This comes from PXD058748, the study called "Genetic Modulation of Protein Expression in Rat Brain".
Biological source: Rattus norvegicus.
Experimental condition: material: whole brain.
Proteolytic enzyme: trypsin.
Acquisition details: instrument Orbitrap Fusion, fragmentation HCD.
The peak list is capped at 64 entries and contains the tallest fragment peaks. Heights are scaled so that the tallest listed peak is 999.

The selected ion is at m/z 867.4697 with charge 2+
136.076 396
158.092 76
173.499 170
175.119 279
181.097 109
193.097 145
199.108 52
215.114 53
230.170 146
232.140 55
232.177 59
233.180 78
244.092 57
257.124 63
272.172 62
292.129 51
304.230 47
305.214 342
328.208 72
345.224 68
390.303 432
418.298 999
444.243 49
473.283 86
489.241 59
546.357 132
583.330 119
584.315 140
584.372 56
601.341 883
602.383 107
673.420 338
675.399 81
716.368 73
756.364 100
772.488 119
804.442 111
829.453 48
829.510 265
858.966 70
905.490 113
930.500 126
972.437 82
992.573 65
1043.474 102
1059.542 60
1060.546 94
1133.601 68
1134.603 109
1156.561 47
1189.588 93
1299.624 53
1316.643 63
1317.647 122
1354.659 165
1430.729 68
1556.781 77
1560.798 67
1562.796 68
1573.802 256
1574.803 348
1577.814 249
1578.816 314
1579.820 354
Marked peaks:
175.119,y1
232.140,y2
345.224,y3
473.283,y4
601.341,y5
716.368,y6
829.453,y7
930.500,y8
1059.542,y9
1316.643,y11
418.298,b1
546.357,b2
675.399,b3
804.442,b4
905.490,b5
1133.601,b7
158.092,y1-NH3
215.114,y2-NH3
584.315,y5-NH3
1299.624,y11-NH3
390.303,a1
858.966,precursor-NH3^2
244.092,internal DQ
257.124,internal QQ
305.214,intact tag
Candidate: (+304.21)-LQEETLDQQLGR - almost certain, 99%
PTMs: a TMTpro tag on the N-terminus
Formula: C67[13C]7H125N19[15N]2O26
Calculated monoisotopic mass: 1732.9280 Da
Precursor mass error: -1.8 ppm
Share of listed intensity explained: 46%
Bond coverage: 11 of 11
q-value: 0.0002
Organism: Rattus norvegicus
Order taken from the database: none